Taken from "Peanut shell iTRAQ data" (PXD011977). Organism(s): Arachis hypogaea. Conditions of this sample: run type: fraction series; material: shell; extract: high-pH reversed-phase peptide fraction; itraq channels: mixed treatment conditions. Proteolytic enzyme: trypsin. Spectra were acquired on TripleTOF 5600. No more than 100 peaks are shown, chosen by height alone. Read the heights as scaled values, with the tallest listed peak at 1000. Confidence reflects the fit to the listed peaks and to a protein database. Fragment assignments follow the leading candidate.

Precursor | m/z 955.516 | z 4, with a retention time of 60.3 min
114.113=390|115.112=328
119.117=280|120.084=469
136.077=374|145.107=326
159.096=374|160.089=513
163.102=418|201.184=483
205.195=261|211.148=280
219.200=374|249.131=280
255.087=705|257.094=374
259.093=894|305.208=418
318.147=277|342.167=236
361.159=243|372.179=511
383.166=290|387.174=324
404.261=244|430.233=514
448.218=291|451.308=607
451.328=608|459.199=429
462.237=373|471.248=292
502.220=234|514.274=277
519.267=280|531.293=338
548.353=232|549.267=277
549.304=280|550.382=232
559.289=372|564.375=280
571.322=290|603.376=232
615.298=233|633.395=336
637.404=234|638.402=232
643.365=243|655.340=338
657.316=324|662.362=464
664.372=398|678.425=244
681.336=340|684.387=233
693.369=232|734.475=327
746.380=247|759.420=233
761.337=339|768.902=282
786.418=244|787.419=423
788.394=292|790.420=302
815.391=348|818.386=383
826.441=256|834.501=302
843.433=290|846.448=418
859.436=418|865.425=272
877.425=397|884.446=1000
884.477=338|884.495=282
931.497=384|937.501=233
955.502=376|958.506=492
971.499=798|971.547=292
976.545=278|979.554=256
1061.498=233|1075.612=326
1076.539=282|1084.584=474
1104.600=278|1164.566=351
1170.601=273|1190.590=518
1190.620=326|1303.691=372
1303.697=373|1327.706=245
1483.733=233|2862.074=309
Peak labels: 114.113 = tag reporter; 115.112 = tag reporter; 119.117 = tag reporter; 136.077 = Y immonium; 462.237 = y3; 655.340 = y11-17^2; 662.362 = b3; 787.419 = y6; 790.420 = b4; 859.436 = b5-18; 884.477 = y7; 955.502 = prec^4; 958.506 = b6-18; 971.499 = y8; 976.545 = b6; 1075.612 = b7; 1084.584 = y9; 1190.620 = b8; 1303.697 = b9
Match: (+304.21)-EDLQSVVDLMEPYGQISNGIELLSPPLDWTR
Estimated confidence: fairly high, 90%
Next best: nothing close
Chemical formula: C163[13C]7H268N41[15N]O55S
Calculated monoisotopic mass: 3817.9391 Da
Explained intensity: 21%
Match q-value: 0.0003
Measured neutral mass: 3818.035 Da
Stretches of unproven order: E1-L3, S5-V6, M10-L22, P26-D28, W29-R31